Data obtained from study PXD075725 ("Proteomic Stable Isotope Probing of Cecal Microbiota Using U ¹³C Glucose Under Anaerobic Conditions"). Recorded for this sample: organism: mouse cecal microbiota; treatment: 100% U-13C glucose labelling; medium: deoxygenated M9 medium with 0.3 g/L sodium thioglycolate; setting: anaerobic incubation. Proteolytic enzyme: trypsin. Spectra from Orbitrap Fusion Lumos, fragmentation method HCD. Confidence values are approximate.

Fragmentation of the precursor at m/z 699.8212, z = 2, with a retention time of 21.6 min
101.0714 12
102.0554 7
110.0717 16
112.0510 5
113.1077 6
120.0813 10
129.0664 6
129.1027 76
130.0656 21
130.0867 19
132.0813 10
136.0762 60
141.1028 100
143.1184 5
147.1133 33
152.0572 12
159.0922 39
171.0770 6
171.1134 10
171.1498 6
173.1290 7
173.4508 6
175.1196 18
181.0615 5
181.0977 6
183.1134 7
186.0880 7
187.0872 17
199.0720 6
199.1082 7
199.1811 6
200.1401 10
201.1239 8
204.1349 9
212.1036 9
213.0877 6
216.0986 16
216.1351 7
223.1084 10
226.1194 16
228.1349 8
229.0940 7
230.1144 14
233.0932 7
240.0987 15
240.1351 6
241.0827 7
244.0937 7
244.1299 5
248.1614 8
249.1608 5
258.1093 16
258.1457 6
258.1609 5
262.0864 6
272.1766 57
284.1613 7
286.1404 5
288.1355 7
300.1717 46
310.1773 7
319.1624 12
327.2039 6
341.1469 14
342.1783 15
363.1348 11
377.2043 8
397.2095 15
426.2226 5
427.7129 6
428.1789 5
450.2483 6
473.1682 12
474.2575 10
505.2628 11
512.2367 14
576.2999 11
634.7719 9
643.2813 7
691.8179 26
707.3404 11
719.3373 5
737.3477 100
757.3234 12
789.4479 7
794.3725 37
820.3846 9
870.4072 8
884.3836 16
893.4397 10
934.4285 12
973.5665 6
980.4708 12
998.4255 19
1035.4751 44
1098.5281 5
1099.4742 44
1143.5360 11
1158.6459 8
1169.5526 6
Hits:
#1 IWTNM[Oxidation]PQDSYK (confidence 0.99)
Modified residues: oxidation on M5 | Chemical formula: C62H91N15O20S | Bonds covered: 9 of 10
Fragment ions: imm. Q = 101.07; y1-18 = 129.10; y1-17 = 130.09; imm. Y = 136.08; y1 = 147.11; imm. W = 159.09; a2 = 272.18; b2 = 300.17; y2 = 310.18; int PQD = 341.15; int TNM[Oxidation] = 363.13; y3 = 397.21; int PQDS = 428.18; y4 = 512.24; y10-17(2+) = 634.77; y10(2+) = 643.28; y6-18 = 719.34; y6 = 737.35; y7-64 = 820.38; y7 = 884.38; y8-64 = 934.43; y8 = 998.43; y9-64 = 1035.48; y9 = 1099.47